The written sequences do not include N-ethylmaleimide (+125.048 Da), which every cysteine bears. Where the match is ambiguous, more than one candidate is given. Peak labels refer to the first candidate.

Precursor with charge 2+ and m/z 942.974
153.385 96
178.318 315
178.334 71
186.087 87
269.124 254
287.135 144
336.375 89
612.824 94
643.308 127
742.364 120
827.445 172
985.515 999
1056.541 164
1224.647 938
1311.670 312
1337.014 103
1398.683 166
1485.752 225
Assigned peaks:
ion	m/z
y10	985.515
y11	1056.541
y13	1224.647
y13^2+	612.824
y14	1311.670
y15	1398.683
y16	1485.752
b2	186.087
b3	287.135
b3-18	269.124
b7-18	643.308
Proposed sequence: NATLSSSPAAPPAFSNGAPK (prob. 90%)
Modifications: none
Molecular formula: C82H129N23O28
Calculated mass: 1883.9377 Da
Intensity explained: 78%
Bond coverage: 8 of 19
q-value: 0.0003
Precursor neutral mass: 1883.933 Da
Stretches of unproven order: N1-A2, P8-A9, P11-K20

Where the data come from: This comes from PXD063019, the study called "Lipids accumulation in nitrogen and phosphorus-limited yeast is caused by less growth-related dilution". Species listed for the study: Yarrowia lipolytica and Rhodotorula toruloides. Sample conditions: strain: IFO0880; material: cells; method: label-free data-dependent acquisition, Orbitrap Fusion Lumos. Proteins were proteolysed with trypsin. Precursors were fragmented using HCD.